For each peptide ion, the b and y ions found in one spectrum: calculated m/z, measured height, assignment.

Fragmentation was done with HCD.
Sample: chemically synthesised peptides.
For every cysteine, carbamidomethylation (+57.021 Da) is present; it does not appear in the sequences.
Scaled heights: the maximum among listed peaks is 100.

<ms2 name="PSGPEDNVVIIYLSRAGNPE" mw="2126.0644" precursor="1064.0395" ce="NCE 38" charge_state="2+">
<m_z>148.06 185.09 242.11 245.11 468.21 583.24 643.32 697.28 730.35 796.35 843.43 895.42 1006.50 1119.58 1232.66 1331.73 1430.80 1544.84 1659.87</m_z>
<y>10 7 9 100 13 18 6 12 14 13 17 9 38 43 61 75 15 17 9</y>
<ion>"y(1)" "b(2)" "b(3)" "y(2)" "b(5)" "b(6)" "y(6)" "b(7)" "y(7)" "b(8)" "y(8)" "b(9)" "y(9)" "y(10)" "y(11)" "y(12)" "y(13)" "y(14)" "y(15)"</ion>
</ms2>

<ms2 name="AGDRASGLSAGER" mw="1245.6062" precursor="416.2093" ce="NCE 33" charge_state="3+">
<m_z>129.07 175.12 216.61 304.16 361.18 400.19 408.20 432.22 471.23 519.25 558.26 559.78 588.29 615.28 632.34 689.36 728.37 815.40</m_z>
<y>5 26 2 5 70 6 2 57 2 100 6 8 28 74 2 2 23 5</y>
<ion>"b(2)" "y(1)" "y(4)++" "y(2)" "y(3)" "b(4)" "b(9)++" "y(4)" "b(5)" "y(5)" "b(6)" "y(11)++" "y(12)++" "b(7)" "y(6)" "y(7)" "b(8)" "b(9)"</ion>
</ms2>

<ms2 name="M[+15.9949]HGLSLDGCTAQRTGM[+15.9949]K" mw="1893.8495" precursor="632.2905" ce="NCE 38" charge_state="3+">
<m_z>147.11 285.10 294.15 342.12 351.17 404.21 452.22 455.21 542.24 563.26 608.32 620.77 677.32 720.83 736.38 770.35 805.88 807.41 874.41 908.46 1125.51 1240.54</m_z>
<y>74 100 8 70 18 8 6 40 30 32 8 8 10 20 38 16 8 52 6 42 22 8</y>
<ion>"y(1)" "b(2)" "y(2)" "b(3)" "y(3)" "y(7)++" "y(4)" "b(4)" "b(5)" "y(10)++" "y(5)" "y(11)++" "y(12)++" "y(13)++" "y(6)" "b(7)" "y(15)++" "y(7)" "y(16)++" "y(8)" "y(10)" "y(11)"</ion>
</ms2>

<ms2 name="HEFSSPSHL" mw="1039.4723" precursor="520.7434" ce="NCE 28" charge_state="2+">
<m_z>132.10 267.11 269.16 356.19 414.18 453.25 455.20 501.21 540.28 588.24 627.31 685.29 772.33 774.38 903.42 909.38</m_z>
<y>3 100 45 7 14 31 52 6 13 14 19 2 60 85 44 2</y>
<ion>"y(1)" "b(2)" "y(2)" "y(3)" "b(3)" "y(4)" "b(8)++" "b(4)" "y(5)" "b(5)" "y(6)" "b(6)" "b(7)" "y(7)" "y(8)" "b(8)"</ion>
</ms2>

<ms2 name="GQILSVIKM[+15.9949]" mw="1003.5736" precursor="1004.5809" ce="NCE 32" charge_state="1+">
<m_z>166.05 186.09 294.15 299.17 407.23 412.26 499.29 506.30 593.33 598.36 706.42 711.44 819.50</m_z>
<y>7 66 73 100 47 37 30 13 23 46 10 19 4</y>
<ion>"y(1)" "b(2)" "y(2)" "b(3)" "y(3)" "b(4)" "b(5)" "y(4)" "y(5)" "b(6)" "y(6)" "b(7)" "y(7)"</ion>
</ms2>

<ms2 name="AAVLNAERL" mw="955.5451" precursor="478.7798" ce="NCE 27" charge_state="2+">
<m_z>143.08 242.15 288.20 355.23 358.21 407.74 417.25 469.28 488.28 602.33 715.41 814.48 885.52</m_z>
<y>19 44 5 4 6 6 12 1 21 100 98 28 4</y>
<ion>"b(2)" "b(3)" "y(2)" "b(4)" "y(6)++" "y(7)++" "y(3)" "b(5)" "y(4)" "y(5)" "y(6)" "y(7)" "y(8)"</ion>
</ms2>

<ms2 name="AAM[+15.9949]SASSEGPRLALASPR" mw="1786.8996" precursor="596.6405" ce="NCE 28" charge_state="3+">
<m_z>143.08 290.12 377.15 430.24 448.19 490.80 519.31 583.84 627.35 670.87 706.39 749.90 823.42</m_z>
<y>7 7 3 1 2 2 12 5 12 55 38 100 22</y>
<ion>"b(2)" "b(3)" "b(4)" "y(4)" "b(5)" "y(9)++" "y(10)++" "y(11)++" "y(12)++" "y(13)++" "y(14)++" "y(15)++" "y(16)++"</ion>
</ms2>

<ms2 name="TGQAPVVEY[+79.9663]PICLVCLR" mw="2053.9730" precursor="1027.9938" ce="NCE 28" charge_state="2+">
<m_z>159.08 175.12 287.14 288.20 358.17 448.23 455.22 515.78 547.30 554.29 637.30 653.36 660.39 701.82 751.35 782.40 820.42 849.41 884.93 933.50 1025.43 1030.55 1273.58 1402.63 1501.69 1600.76 1697.82 1768.85</m_z>
<y>4 8 56 4 52 28 7 2 14 28 3 18 11 1 18 6 18 100 20 2 9 92 46 32 59 10 43 4</y>
<ion>"b(2)" "y(1)" "b(3)" "y(2)" "b(4)" "y(3)" "b(5)" "y(8)++" "y(4)" "b(6)" "y(9)++" "b(7)" "y(5)" "y(10)++" "y(11)++" "b(8)" "y(6)" "y(13)++" "y(14)++" "y(7)" "b(9)" "y(8)" "y(9)" "y(10)" "y(11)" "y(12)" "y(13)" "y(14)"</ion>
</ms2>

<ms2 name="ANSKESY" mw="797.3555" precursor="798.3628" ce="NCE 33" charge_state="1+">
<m_z>182.08 186.09 269.11 273.12 401.21 526.25 530.26 613.28 617.29 727.33</m_z>
<y>8 28 3 25 18 30 100 28 36 5</y>
<ion>"y(1)" "b(2)" "y(2)" "b(3)" "b(4)" "y(4)" "b(5)" "y(5)" "b(6)" "y(6)"</ion>
</ms2>

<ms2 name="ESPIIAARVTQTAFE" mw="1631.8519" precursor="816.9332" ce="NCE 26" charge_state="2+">
<m_z>148.06 217.08 295.13 314.13 366.17 427.22 467.21 540.30 583.83 595.27 611.34 634.35 669.87 682.38 696.32 708.90 743.41 838.48 937.55 951.49 1022.53 1038.59 1093.56 1166.65 1206.65 1267.70 1319.73 1338.74 1416.78 1485.81</m_z>
<y>12 3 100 4 8 16 14 13 4 7 7 20 13 3 4 10 4 5 10 6 12 11 24 16 15 8 2 30 2 1</y>
<ion>"y(1)" "b(2)" "y(2)" "b(3)" "y(3)" "b(4)" "y(4)" "b(5)" "b(11)++" "y(5)" "b(6)" "b(12)++" "b(13)++" "b(7)" "y(6)" "y(13)++" "b(14)++" "b(8)" "b(9)" "y(8)" "y(9)" "b(10)" "y(10)" "b(11)" "y(11)" "b(12)" "y(12)" "b(13)" "y(13)" "b(14)"</ion>
</ms2>